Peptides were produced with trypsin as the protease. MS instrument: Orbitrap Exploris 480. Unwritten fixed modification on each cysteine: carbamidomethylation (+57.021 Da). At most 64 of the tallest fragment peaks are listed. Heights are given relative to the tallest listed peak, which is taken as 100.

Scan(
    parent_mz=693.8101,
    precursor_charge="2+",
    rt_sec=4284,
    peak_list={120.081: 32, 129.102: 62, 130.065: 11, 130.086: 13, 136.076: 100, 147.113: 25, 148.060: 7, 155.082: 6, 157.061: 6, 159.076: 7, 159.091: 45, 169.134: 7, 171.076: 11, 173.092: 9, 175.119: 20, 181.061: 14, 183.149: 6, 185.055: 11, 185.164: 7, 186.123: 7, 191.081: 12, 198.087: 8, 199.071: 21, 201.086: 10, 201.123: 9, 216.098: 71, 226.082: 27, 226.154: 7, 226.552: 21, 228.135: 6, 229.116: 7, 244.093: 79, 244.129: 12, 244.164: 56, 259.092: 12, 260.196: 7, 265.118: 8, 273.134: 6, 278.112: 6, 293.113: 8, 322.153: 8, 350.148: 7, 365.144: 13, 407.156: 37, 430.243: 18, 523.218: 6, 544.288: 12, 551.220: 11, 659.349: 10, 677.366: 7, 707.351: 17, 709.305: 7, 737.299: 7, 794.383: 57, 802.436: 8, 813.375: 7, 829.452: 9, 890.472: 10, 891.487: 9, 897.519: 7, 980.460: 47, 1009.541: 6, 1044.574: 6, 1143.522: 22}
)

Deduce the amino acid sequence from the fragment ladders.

For precursor m/z 693.8101 and charge 2+: neutral mass 1385.606 Da.

The y ions, taken from the C-terminus, build up from water plus a proton (19.018):
y1 147.113: +128.095 = K
y2 244.164: +97.051 = P
y3 430.243: +186.079 = W
y4 544.288: +114.045 = N
y5 707.351: +163.063 = Y
y6 794.383: +87.032 = S
y7 980.460: +186.077 = W
y8 1143.522: +163.062 = Y
From the final y ion to the whole peptide (MH+): 243.09 = a gap that fits D + Q, or E + N, or G + W (order open)

b ions in order from the N-terminus, measured from a proton (1.007):
b2 244.093: +243.086 = a gap that fits D + Q, or E + N, or G + W (order open)
b3 407.156: +163.063 = Y

From these steps alone: [243.086 Da]YWSYNWPK.

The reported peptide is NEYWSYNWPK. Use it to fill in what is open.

243.086: NE, 243.086 by calculation
Peptide mass: 1385.604 Da (calculated).

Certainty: confident
Assigned peaks: 147.113 y1; 244.164 y2; 430.243 y3; 544.288 y4; 707.351 y5; 794.383 y6; 980.460 y7; 1143.522 y8; 244.093 b2; 407.156 b3; 129.102 y1-H2O; 130.086 y1-NH3; 226.154 y2-H2O; 226.082 b2-H2O; 216.098 a2; 265.118 internal EY-CO; 278.112 internal YN; 293.113 internal EY; 322.153 internal YW-CO; 350.148 internal YW; 365.144 internal SYN; 551.220 internal WSYN; 136.076 imm. Y; 159.091 imm. W